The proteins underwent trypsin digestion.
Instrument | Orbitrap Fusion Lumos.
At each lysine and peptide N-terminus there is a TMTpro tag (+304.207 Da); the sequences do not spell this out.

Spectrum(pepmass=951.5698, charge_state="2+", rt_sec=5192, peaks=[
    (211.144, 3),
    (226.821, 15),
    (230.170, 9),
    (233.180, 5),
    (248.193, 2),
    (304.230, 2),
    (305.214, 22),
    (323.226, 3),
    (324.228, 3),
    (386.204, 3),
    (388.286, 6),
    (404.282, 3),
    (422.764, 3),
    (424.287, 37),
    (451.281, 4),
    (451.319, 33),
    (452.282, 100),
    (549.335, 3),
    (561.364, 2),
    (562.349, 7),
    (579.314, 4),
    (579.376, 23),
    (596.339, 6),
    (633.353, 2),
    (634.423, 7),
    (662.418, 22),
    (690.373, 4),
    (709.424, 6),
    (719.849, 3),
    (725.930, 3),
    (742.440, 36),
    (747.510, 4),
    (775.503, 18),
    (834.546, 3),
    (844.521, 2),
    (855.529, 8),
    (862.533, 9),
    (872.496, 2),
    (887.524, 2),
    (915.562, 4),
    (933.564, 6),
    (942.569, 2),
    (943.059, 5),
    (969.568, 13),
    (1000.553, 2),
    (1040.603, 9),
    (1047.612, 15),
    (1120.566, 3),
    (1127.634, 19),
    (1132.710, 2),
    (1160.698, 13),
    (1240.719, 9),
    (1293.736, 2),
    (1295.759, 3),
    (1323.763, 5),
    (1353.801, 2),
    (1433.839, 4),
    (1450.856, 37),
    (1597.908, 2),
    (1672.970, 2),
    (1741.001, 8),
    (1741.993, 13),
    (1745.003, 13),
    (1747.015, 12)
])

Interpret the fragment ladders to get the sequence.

Precursor (2+) at m/z 951.5698: neutral mass 1901.125 Da.

The y ions, taken from the C-terminus, build up from water plus a proton (19.018):
y1 451.319: +432.301 = K(+304.21)
y2 579.376: +128.057 = Q
y3 742.440: +163.064 = Y
y4 855.529: +113.089 = L/I
y5 969.568: +114.039 = N
y6 1040.603: +71.035 = A
y7 1127.634: +87.031 = S
y8 1240.719: +113.085 = L/I
y9 1353.801: +113.082 = L/I
y10 1450.856: +97.055 = P
Last y ion to MH+: 451.28 = F with the terminal +304.21

The b-ion series, read from the N-terminus, with a start of 1.007 (one proton):
b1 452.282: +451.275 = F with the terminal +304.21
b2 549.335: +97.053 = P
b3 662.418: +113.083 = L/I
b4 775.503: +113.085 = L/I
b5 862.533: +87.030 = S
b6 933.564: +71.031 = A
b7 1047.612: +114.048 = N
b8 1160.698: +113.086 = L/I
b9 1323.763: +163.065 = Y
Last b ion to whole peptide (MH+, less water): 560.36 = tentatively K(+304.21) + Q, order unknown

FPLLSANIYQK matches; calculated mass 1901.127 Da. The mass differences alone cannot distinguish L from I.

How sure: 99%
Peak annotations:
y1: 451.319
y2: 579.376
y3: 742.440
y4: 855.529
y5: 969.568
y6: 1040.603
y7: 1127.634
y8: 1240.719
y9: 1353.801
y10: 1450.856
y10++: 725.930
b1: 452.282
b2: 549.335
b3: 662.418
b4: 775.503
b5: 862.533
b6: 933.564
b7: 1047.612
b8: 1160.698
b9: 1323.763
y2-H2O: 561.364
y2-NH3: 562.349
b5-H2O: 844.521
b6-H2O: 915.562
a1: 424.287
a3: 634.423
a4: 747.510
a8: 1132.710
a9: 1295.759
precursor-H2O++: 942.569
precursor-NH3++: 943.059
internal PL: 211.144
internal PLL: 324.228
internal LSAN: 386.204
internal PLLSAN: 596.339
intact tag: 305.214